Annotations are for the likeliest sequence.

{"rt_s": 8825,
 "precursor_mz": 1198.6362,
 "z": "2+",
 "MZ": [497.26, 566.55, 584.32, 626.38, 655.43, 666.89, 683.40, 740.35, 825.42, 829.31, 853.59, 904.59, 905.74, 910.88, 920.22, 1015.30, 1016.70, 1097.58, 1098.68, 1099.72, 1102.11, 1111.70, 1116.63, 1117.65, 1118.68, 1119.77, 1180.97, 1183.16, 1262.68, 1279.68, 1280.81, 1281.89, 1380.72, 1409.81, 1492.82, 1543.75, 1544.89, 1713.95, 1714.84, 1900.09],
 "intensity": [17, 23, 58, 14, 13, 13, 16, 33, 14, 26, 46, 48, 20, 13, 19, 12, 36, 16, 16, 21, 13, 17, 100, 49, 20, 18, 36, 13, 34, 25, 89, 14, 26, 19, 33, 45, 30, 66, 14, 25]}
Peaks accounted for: 626.38 is y3 +SYK(tmt), 904.59 is y5 +FM, 1116.63 is y7 +PD, 1279.68 is y8 +Y, 1380.72 is y9 +T, 1543.75 is y10 +Y, 829.31 is y11^2 +I, 1713.95 is y12 +G, 1900.09 is y14 +SV, 497.26 is b3 +(tmt)-GPI, 584.32 is b4 +S, 683.40 is b5 +V, 853.59 is b7 +GI, 1016.70 is b8 +Y, 1280.81 is b10 +TY, 1492.82 is b12 +PD, 1099.72 is b9-H2O, 655.43 is a5, 740.35 is b6 or y4-NH3, 1262.68 is y8-NH3 or b10-H2O, 905.74 is y5 13C, 1281.89 is b10 13C, 1544.89 is y10 13C, 1714.84 is y12 13C
Possible sequences:
1. (tmt)-GPISVGIYTYPDFMSYK(tmt): firm, 99%
Mods: a TMT 6/10/11-plex tag on the N-terminus and a TMT 6/10/11-plex tag on K17 | Theoretical neutral mass: 2395.2540 Da | Precursor error: +1.6 ppm | Cleavages seen: 10 of 16 | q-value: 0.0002 | Order taken from the database: G1-I3, P11-D12, F13-M14, S15-K17

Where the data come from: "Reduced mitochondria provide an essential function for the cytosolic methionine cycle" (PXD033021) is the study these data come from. The sample was sourced from Paratrimastix pyriformis. The sample: material: cells; tmt channels: differential centrifugation subcellular fractions (LOPIT). Proteolysis: trypsin. The fragmentation method was CID, and the measurements were made on Orbitrap Fusion. Expect fragment mass errors of up to 0.5 m/z.